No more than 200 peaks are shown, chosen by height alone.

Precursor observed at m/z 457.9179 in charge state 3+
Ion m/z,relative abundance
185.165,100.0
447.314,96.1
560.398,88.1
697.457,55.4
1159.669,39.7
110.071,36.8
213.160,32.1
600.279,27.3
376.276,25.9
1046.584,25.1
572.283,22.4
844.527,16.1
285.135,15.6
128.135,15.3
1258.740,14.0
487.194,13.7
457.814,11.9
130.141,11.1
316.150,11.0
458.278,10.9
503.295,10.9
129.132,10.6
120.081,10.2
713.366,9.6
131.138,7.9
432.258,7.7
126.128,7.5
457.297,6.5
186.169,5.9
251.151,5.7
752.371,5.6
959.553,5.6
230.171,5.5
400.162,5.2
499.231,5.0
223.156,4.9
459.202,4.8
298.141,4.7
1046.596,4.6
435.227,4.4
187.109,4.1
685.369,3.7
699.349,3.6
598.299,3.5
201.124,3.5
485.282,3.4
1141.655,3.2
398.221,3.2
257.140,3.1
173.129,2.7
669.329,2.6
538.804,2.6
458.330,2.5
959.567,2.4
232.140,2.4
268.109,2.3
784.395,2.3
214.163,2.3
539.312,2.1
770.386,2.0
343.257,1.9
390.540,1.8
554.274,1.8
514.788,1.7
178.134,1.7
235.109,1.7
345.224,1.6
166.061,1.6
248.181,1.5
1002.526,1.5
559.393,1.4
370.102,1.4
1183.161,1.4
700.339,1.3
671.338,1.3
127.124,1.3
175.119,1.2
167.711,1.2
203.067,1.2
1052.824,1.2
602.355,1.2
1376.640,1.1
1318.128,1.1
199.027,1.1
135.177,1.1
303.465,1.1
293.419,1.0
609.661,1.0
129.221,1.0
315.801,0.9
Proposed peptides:
1. DVFHVATVASLGR 0.90
Modified residues: none
Chemical formula: C61H98N18O18
Calculated monoisotopic mass: 1370.7306 Da
Error: +0.9 ppm
Bonds covered: 9 of 12
Peak labels: imm. H at 110.071 | imm. F at 120.081 | reporter ion at 126.128 | reporter ion at 127.124 | reporter ion at 128.135 | reporter ion at 129.132 | reporter ion at 130.141 | reporter ion at 131.138 | y1 at 175.119 | a2 at 187.109 | y2 at 232.140 | y3 at 345.224 | y4 at 432.258 | b8²⁺ at 435.227 | y5-H2O at 485.282 | b4 at 499.231 | y5 at 503.295 | b5 at 598.299 | y6 at 602.355 | b6 at 669.329 | b7-H2O at 752.371 | b7 at 770.386

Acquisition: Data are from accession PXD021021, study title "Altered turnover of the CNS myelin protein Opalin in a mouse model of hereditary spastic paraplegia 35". Source organism: Mus musculus. Sample details: material: brain myelin; mixed conditions: wild type and FA2H knockout at 6, 13 and 17 months. The digest was prepared with trypsin. For these measurements the instrument was LTQ Orbitrap Velos. Multiply charged fragments may be listed at their singly charged m/z, since the data were charge-deconvoluted.